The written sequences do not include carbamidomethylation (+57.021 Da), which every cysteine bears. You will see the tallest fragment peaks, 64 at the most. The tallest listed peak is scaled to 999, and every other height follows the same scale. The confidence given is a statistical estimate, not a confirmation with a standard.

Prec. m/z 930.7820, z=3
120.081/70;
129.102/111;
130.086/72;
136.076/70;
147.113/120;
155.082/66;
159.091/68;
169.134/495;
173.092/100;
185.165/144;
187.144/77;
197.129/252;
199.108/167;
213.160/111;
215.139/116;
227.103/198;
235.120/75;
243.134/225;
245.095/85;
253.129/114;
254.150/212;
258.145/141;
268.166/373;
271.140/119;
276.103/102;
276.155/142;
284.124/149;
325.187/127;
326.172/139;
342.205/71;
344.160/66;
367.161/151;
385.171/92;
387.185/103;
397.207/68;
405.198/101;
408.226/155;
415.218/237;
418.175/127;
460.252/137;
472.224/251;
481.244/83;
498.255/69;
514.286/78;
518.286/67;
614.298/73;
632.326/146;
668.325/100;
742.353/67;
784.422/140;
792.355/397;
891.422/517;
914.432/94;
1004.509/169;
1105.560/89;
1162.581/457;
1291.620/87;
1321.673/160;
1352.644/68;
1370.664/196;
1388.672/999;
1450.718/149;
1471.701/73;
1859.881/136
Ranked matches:
1. ATLEVGNVM[Oxidation]PVGAM[Oxidation]PEGTIVCNLEEK - near certain, 99%
Chemical formula: C117H196N30O42S3; Monoisotopic mass: 2789.3286 Da; Precursor error: -1.6 ppm; Measured neutral mass: 2789.324 Da; Stretches of unproven order: A1-T2, L3-E4, G6-V8, P10-M14
Ion assignments: 1388.672 [y12] | 891.422 [y7] | 169.134 [int. PV-28] | 1162.581 [y10] | 792.355 [y6] | 268.166 [b3-18] | 197.129 [int. PV] | 472.224 [int. PVGAM[Oxidation]] | 415.218 [b4] | 243.134 [int. LE] | 254.150 [int. PVG] | 227.103 [int. PE] | 1370.664 [y12-18] | 1004.509 [y8] | 199.108 [int. PE-28] | 284.124 [int. PEG] | 632.326 [y5] | 185.165 [int. IV-28] | 276.155 [y2] | 258.145 [y2-18] | 784.422 [b8] | 1859.881 [y17] | 325.187 [int. PVGA] | 418.175 [int. GNVM[Oxidation]] | 147.113 [y1] | 271.140 [int. VGN] | 215.139 [int. TL] | 213.160 [int. IV] | 129.102 [y1-18] | 387.185 [y3-18] | 276.103 [int. GAM[Oxidation]] | 405.198 [y3] | 173.092 [b2] | 668.325 [b7-17] | 914.432 [b9-17] | 385.171 [int. PEGT] | 1105.560 [y9] | 1291.620 [y11] | 245.095 [int. M[Oxidation]P] | 514.286 [b5] | 187.144 [int. TL-28] | 1471.701 [y13-64] | 130.086 [y1-17] | 342.205 [int. LEV] | 498.255 [int. PEGTI] | 397.207 [b4-18] | 518.286 [y4] | 155.082 [b2-18]

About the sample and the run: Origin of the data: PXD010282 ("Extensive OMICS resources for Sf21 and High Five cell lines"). The study covers Spodoptera frugiperda and Trichoplusia ni. Sample details: strain: Sf21; material: cells; extract: tryptic peptides, high pH reversed-phase prefractionated; method: MaxQuant Andromeda peak list, HCD FTMS. Cleavage enzyme: trypsin. Where isotope peaks gave a fragment's charge, it was converted to its singly charged m/z.